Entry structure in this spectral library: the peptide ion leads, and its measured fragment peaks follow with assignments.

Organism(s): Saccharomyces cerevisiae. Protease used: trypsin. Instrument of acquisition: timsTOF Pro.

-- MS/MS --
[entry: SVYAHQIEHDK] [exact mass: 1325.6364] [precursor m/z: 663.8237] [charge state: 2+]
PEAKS
Mz 262.1405 Int 1.3 y2
Mz 350.1712 Int 1.6 b3
Mz 399.1964 Int 2.4 y3
Mz 421.2070 Int 1.1 b4
Mz 489.2435 Int 3.8 y8^2
Mz 500.2209 Int 1.1 int YAHQ
Mz 528.2405 Int 2.2 y4
Mz 530.2711 Int 2.2 a5
Mz 558.2650 Int 2.4 b5
Mz 590.7717 Int 3.4 b10^2
Mz 599.7805 Int 1.2
Mz 620.8041 Int 1.1
Mz 641.3249 Int 3.1 y5
Mz 642.3042 Int 1.3
Mz 686.3243 Int 2.7 b6
Mz 751.3629 Int 2.2
Mz 769.3818 Int 5.2 y6
Mz 906.4407 Int 9.6 y7
Mz 928.4454 Int 1.3 b8
Mz 977.4805 Int 2.2 y8
Mz 1122.5227 Int 1.2 y9-18
Mz 1140.5403 Int 11.7 y9
Mz 1308.6273 Int 6.8
Mz 1326.6393 Int 100.0 prec
Chance of being right: 0.99

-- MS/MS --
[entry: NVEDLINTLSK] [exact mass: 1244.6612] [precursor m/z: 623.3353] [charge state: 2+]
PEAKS
Mz 215.1191 Int 3.1
Mz 282.1169 Int 4.5
Mz 284.1258 Int 3.5
Mz 302.1144 Int 7.7
Mz 303.1437 Int 3.1
Mz 328.1823 Int 3.0
Mz 345.1737 Int 2.9
Mz 348.1723 Int 6.2
Mz 359.1620 Int 3.2
Mz 408.6824 Int 3.7
Mz 426.2425 Int 4.4
Mz 439.2199 Int 5.3
Mz 448.2716 Int 4.7 y4
Mz 450.2238 Int 3.8
Mz 454.1845 Int 3.4
Mz 457.2194 Int 3.5
Mz 458.1880 Int 12.6 b4
Mz 467.2152 Int 4.2
Mz 490.2624 Int 3.2
Mz 496.8316 Int 5.3
Mz 501.2562 Int 3.1
Mz 501.7557 Int 3.3
Mz 555.2849 Int 4.4
Mz 555.7845 Int 4.6
Mz 557.2849 Int 3.3
Mz 562.3174 Int 52.5 y5
Mz 564.2883 Int 8.5
Mz 564.7930 Int 9.4
Mz 571.2612 Int 4.0
Mz 571.2796 Int 5.1
Mz 579.2739 Int 3.4
Mz 592.2996 Int 3.2
Mz 605.8193 Int 3.1
Mz 611.3036 Int 3.0
Mz 613.8487 Int 3.5
Mz 614.2838 Int 3.4
Mz 614.8145 Int 6.6 prec-17^2
Mz 625.3348 Int 5.3
Mz 659.3810 Int 2.9
Mz 661.3663 Int 3.2
Mz 668.3239 Int 3.1
Mz 673.2878 Int 3.3
Mz 675.4035 Int 21.9 y6
Mz 676.3809 Int 3.4
Mz 686.3624 Int 3.2
Mz 686.3802 Int 3.3
Mz 687.3663 Int 4.4
Mz 707.3188 Int 2.9
Mz 736.3854 Int 4.4
Mz 770.4336 Int 3.2
Mz 771.4261 Int 3.0
Mz 788.4838 Int 8.5 y7
Mz 858.4670 Int 3.0
Mz 903.5107 Int 19.3 y8
Mz 903.5364 Int 4.5
Mz 905.4771 Int 6.1
Mz 1027.5059 Int 3.1
Mz 1032.5529 Int 44.3 y9
Mz 1121.5603 Int 8.4
Mz 1139.5768 Int 32.4
Mz 1141.6068 Int 5.5
Mz 1157.5883 Int 100.0
Mz 1201.6075 Int 23.2
Mz 1228.6149 Int 18.3
Chance of being right: 0.99

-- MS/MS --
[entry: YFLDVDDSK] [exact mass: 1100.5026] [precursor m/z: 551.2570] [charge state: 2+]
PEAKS
Mz 233.1596 Int 3.2
Mz 234.1444 Int 3.5 y2
Mz 278.1531 Int 1.7
Mz 283.1432 Int 43.4 a2
Mz 283.1674 Int 2.2
Mz 284.1330 Int 2.1
Mz 294.1168 Int 1.6
Mz 311.1372 Int 13.7 b2
Mz 314.1381 Int 1.5
Mz 330.1284 Int 2.7 int DVD
Mz 331.1608 Int 2.1 y3-18
Mz 342.2145 Int 1.5
Mz 349.1704 Int 5.4 y3
Mz 359.1569 Int 3.0
Mz 370.2037 Int 1.9
Mz 371.1966 Int 1.6
Mz 373.1560 Int 2.3
Mz 376.1881 Int 2.6 int FLD
Mz 396.1946 Int 2.1 y7^2
Mz 400.2481 Int 1.3
Mz 426.1608 Int 1.8
Mz 431.1721 Int 1.6
Mz 438.2141 Int 1.5
Mz 443.2130 Int 1.8 int LDVD
Mz 445.1557 Int 2.4 int DVDD
Mz 446.1880 Int 1.5 y4-18
Mz 456.1713 Int 1.3
Mz 464.1977 Int 16.3 y4
Mz 469.7285 Int 4.0 y8^2
Mz 475.2560 Int 2.1 int FLDV
Mz 512.2424 Int 1.4
Mz 514.3023 Int 1.5
Mz 519.3094 Int 1.3
Mz 537.2016 Int 1.8
Mz 542.7451 Int 1.6 prec-17^2
Mz 545.2570 Int 2.9 y5-18
Mz 546.2045 Int 1.4
Mz 548.2097 Int 1.6
Mz 558.2383 Int 2.6
Mz 563.2634 Int 20.1 y5
Mz 564.2783 Int 3.0
Mz 589.3314 Int 1.5
Mz 590.2870 Int 3.3
Mz 605.2638 Int 1.3
Mz 626.2811 Int 1.4
Mz 627.2618 Int 1.8
Mz 643.2601 Int 1.7
Mz 644.2717 Int 4.5
Mz 652.8004 Int 1.3
Mz 660.2773 Int 7.7 y6-18
Mz 678.2898 Int 63.2 y6
Mz 705.3043 Int 2.8
Mz 705.3360 Int 1.4
Mz 705.3654 Int 1.8
Mz 773.3607 Int 5.3 y7-18
Mz 774.3401 Int 1.3 y7-17
Mz 774.3891 Int 7.1
Mz 791.3419 Int 3.7
Mz 791.3764 Int 100.0 y7
Mz 801.3533 Int 1.3
Mz 803.4073 Int 2.3
Mz 831.4749 Int 2.0
Mz 881.4612 Int 1.8
Mz 938.4399 Int 22.4 y8
Chance of being right: 0.99